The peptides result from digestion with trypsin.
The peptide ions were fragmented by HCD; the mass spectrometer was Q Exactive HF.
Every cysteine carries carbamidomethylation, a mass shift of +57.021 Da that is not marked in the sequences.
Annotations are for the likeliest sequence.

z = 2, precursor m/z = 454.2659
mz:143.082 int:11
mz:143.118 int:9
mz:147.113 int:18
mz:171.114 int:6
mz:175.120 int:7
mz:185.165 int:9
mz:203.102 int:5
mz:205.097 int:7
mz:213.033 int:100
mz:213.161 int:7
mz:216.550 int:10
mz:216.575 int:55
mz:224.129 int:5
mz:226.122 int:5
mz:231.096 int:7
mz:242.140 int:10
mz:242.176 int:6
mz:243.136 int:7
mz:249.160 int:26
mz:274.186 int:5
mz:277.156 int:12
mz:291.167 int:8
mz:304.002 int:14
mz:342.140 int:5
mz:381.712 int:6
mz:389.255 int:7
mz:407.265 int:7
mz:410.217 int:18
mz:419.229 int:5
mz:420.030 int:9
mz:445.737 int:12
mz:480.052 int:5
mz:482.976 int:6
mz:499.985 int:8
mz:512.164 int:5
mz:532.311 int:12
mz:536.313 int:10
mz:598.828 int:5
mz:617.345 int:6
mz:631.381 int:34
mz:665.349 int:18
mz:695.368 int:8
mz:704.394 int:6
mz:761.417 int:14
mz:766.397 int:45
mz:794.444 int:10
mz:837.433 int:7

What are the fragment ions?
147.113 [y1 +K], 291.167 [y3 +SG], 419.229 [y4 +Q], 532.311 [y5 +I], 631.381 [y6 +V], 794.444 [y7 +Y], 277.156 [b2 +LY], 704.394 [b6], 761.417 [b7 +G], 249.160 [a2]

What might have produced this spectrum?
  LYVIQSGK (prob. 0.99)
Looks chimeric with: AATEEFIK [z=2] - 143.082 [b2], 407.265 [y3], 536.313 [y4], 665.349 [y5], 766.397 [y6], 837.433 [y7]